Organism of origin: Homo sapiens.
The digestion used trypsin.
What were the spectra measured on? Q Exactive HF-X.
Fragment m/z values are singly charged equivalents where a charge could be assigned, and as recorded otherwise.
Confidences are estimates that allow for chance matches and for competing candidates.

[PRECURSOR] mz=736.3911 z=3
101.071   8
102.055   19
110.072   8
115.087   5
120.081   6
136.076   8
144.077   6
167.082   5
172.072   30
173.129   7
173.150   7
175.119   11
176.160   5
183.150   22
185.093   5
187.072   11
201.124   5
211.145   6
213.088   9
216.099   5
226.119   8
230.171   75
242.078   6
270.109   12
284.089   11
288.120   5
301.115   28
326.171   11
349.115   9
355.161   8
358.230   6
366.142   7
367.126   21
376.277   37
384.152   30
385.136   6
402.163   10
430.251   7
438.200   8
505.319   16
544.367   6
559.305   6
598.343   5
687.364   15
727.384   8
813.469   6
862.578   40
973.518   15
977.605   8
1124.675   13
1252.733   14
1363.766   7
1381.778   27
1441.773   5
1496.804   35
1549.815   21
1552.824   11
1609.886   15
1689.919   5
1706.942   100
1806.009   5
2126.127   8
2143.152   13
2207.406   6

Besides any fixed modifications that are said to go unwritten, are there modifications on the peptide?
Yes - a TMT 6/10/11-plex tag on K13 and a TMT 6/10/11-plex tag on K15.

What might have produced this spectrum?
NGETVPIDEQFDK[TMT6plex]EK[TMT6plex], 0.99

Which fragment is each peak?
376.28: y1 | 505.32: y2 | 862.58: y3 | 977.61: y4 | 1124.68: y5 | 1252.73: y6 | 1381.78: y7 | 1496.80: y8 | 1609.89: y9 | 1706.94: y10 | 1806.01: y11 | 172.07: b2 | 301.12: b3 | 402.16: b4 | 1363.77: y7-H2O | 1689.92: y10-NH3 | 284.09: b3-NH3 | 384.15: b4-H2O | 385.14: b4-NH3 | 144.08: a2 | 173.13: internal TV-CO | 183.15: internal PI-CO | 187.07: internal GE | 201.12: internal TV | 211.15: internal PI | 270.11: internal GET-H2O | 288.12: internal GET | 326.17: internal PID | 101.07: imm. Q | 102.06: imm. E | 120.08: imm. F | 230.17: whole tag

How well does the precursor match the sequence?
Calculation gives m/z 736.3914, hence an error of -0.4 ppm.

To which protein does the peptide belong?
Kinesin-1 heavy chain (KIF5B, P33176), residues 370 to 384.